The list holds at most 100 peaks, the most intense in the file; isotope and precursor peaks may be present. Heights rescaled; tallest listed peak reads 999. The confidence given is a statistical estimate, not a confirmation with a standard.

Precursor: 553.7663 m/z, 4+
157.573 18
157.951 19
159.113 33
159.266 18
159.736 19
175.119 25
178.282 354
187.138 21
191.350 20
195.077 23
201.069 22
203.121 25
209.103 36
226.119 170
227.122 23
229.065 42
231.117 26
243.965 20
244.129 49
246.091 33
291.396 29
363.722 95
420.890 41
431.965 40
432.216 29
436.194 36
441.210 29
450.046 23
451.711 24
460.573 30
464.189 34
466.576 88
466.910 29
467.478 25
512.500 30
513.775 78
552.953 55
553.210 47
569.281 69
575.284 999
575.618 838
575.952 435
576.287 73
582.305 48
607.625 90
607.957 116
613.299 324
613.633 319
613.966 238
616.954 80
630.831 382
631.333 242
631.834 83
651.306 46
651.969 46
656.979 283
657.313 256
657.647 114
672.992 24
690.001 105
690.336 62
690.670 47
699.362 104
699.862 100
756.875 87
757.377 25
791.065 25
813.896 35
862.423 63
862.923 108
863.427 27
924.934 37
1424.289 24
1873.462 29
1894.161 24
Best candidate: GSVMNPNDHPHGGGEGRAPIGR
How sure: 0.99
Mods: none
Share of listed intensity explained: 79%
Neutral mass: 2211.036 Da
Peak annotations: {"175.119": "y(1)", "203.121": "internal VM-CO", "226.119": "b(3)-H2O", "227.122": "b(3)-H2O 13C", "231.117": "internal VM", "244.129": "b(3)", "246.091": "internal MN", "363.722": "y(7)++", "420.890": "y(13)+++", "464.189": "internal PNDH", "466.576": "y(14)+++", "466.910": "y(14)+++ 13C", "513.775": "y(11)++", "575.284": "y(17)+++", "575.618": "y(17)+++ 13C", "575.952": "y(17)+++ 13C2", "576.287": "y(17)+++ 13C3", "582.305": "y(12)++", "613.299": "y(18)+++", "613.633": "y(18)+++ 13C", "613.966": "y(18)+++ 13C2", "630.831": "y(13)++", "631.333": "y(13)++ 13C", "631.834": "y(13)++ 13C2", "656.979": "y(19)+++", "657.313": "y(19)+++ 13C", "657.647": "y(19)+++ 13C2", "690.001": "y(20)+++", "690.336": "y(20)+++ 13C", "690.670": "y(20)+++ 13C2", "699.362": "y(14)++", "699.862": "y(14)++ 13C", "756.875": "y(15)++", "757.377": "y(15)++ 13C", "813.896": "y(16)++", "862.423": "y(17)++", "862.923": "y(17)++ 13C", "863.427": "y(17)++ 13C2"}

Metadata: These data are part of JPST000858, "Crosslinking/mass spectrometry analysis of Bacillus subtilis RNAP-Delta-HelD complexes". Peptides were produced with trypsin as the protease. Instrument of acquisition: Orbitrap Fusion Lumos.